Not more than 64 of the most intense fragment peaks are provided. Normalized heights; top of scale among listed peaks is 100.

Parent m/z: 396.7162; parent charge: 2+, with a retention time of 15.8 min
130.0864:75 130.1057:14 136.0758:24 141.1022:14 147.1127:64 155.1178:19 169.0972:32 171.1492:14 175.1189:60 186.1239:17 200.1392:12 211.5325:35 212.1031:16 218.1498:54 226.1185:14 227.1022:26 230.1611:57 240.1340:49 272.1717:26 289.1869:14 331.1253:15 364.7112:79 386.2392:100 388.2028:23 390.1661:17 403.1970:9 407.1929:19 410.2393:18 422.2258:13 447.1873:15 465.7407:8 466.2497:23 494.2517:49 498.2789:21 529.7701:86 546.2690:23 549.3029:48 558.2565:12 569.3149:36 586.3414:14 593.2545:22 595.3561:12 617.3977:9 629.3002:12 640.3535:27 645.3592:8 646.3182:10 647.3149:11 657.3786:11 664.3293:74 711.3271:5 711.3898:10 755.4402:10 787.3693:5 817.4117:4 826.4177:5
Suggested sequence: KDYPAAK [99%]
Mods: none; Chemical formula: C36H57N9O11; Bonds covered: 6 of 6; Precursor neutral mass: 791.418 Da
Assigned peaks: y1 147.1127, y2 218.1498, y3 289.1869, y4 386.2392, y5 549.3029, y6 664.3293, b3 407.1929, b6 646.3182, y1-17 130.0864, y2-18 200.1392, b2-18 226.1185, b2-17 227.1022, b3-17 390.1661, b5-17 558.2565, prec-17(2+) 388.2028, int(PAA) 240.1340, int(YPAA) 403.1970, int(DYPA) 447.1873, imm Y 136.0758

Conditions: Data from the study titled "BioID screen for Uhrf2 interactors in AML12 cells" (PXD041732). Source organism: Mus musculus. Conditions of this sample: strain: AML12; material: hepatocyte cell line cells; genotype: doxycycline-inducible Uhrf2-BioID; treatment: doxycycline + MG-132; dose: doxycycline 10 ug/ml, MG-132 5 uM; medium: DMEM, 10% FBS, 1% penicillin/streptomycin, 50 uM biotin; extract: streptavidin pull-down of biotinylated proteins. Protease: trypsin. Instrument = Q Exactive HF.